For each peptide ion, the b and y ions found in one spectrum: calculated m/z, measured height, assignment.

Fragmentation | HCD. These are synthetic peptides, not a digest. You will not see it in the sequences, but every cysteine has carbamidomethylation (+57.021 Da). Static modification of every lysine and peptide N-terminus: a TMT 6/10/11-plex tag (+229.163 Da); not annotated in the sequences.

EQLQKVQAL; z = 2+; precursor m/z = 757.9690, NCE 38
[132.102,4%] "y_1"
[203.139,1%] "y_2"
[359.213,45%] "b_1"
[487.271,44%] "b_2"
[543.340,82%] "b_5(2+)"
[578.866,38%] "y_8(2+)"
[592.874,61%] "b_6(2+)"
[600.355,25%] "b_3"
[656.903,100%] "b_7(2+)"
[692.422,33%] "b_8(2+)"
[728.414,30%] "b_4"
[787.524,17%] "y_5"
[915.582,13%] "y_6"
[1085.672,4%] "b_5"
[1156.725,15%] "y_8"
[1184.740,2%] "b_6"

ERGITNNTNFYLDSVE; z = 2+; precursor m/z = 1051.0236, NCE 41
[148.060,6%] "y_1"
[247.129,4%] "y_2"
[359.213,6%] "b_1"
[515.314,5%] "b_2"
[558.304,26%] "b_8(2+)"
[572.335,4%] "b_3"
[615.325,100%] "b_9(2+)"
[685.419,2%] "b_4"
[688.860,27%] "b_10(2+)"
[770.391,7%] "b_11(2+)"
[786.467,2%] "b_5"
[884.447,8%] "b_13(2+)"
[900.510,5%] "b_6"
[1014.553,5%] "b_7"
[1115.601,4%] "b_8"
[1229.644,10%] "b_9"
[1376.712,2%] "b_10"

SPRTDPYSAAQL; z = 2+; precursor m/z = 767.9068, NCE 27
[638.330,25%] "b_10(2+)"
[702.359,100%] "b_11(2+)"
[749.383,50%] "y_7"
[786.431,75%] "b_5"